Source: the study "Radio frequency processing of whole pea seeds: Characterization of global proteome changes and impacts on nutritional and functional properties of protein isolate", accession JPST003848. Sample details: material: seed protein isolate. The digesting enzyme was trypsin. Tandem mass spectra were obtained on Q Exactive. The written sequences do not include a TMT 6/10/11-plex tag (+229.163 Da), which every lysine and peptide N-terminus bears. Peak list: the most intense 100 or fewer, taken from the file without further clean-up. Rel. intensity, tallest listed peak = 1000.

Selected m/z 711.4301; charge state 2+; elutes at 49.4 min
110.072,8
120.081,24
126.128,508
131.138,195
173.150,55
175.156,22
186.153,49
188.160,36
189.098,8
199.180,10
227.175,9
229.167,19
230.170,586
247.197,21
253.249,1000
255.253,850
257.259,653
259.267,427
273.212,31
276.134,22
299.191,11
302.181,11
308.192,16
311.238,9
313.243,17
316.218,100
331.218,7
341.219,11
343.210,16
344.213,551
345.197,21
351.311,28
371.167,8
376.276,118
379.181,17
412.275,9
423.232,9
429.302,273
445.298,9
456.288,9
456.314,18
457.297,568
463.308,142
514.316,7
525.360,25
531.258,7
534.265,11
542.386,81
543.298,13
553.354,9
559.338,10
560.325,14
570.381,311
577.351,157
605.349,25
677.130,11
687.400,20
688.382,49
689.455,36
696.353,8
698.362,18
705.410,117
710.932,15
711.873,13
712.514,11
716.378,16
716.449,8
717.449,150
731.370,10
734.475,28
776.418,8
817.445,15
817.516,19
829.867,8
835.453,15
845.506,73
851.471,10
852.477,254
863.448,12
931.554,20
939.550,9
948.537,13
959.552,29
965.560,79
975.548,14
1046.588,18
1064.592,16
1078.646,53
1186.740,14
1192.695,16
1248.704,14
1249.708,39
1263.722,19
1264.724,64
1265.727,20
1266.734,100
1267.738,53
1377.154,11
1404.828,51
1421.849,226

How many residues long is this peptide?
A total of 8 residues.

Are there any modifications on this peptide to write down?
No.

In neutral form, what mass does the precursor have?
Evaluating 2 × (m/z − 1.00728) gives 1420.846 Da.

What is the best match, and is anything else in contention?
1) NLIFQNSK - 0.99

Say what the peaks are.
376.276: y1 | 463.308: y2 | 577.351: y3 | 705.410: y4 | 852.477: y5 | 965.560: y6 | 1078.646: y7 | 344.213: b1 | 457.297: b2 | 570.381: b3 | 717.449: b4 | 845.506: b5 | 959.552: b6 | 1046.588: b7 | 445.298: y2-H2O | 559.338: y3-H2O | 560.325: y3-NH3 | 687.400: y4-H2O | 688.382: y4-NH3 | 835.453: y5-NH3 | 948.537: y6-NH3 | 553.354: b3-NH3 | 316.218: a1 | 429.302: a2 | 542.386: a3 | 689.455: a4 | 817.516: a5 | 931.554: a6 | 1421.849: parent | 199.180: int(LI-CO) | 227.175: int(LI) | 276.134: int(FQ) | 120.081: imm F | 230.170: intact tag | 126.128: reporter ion | 131.138: reporter ion

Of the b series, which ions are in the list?
b1, b2, b3, b4, b5, b6 and b7.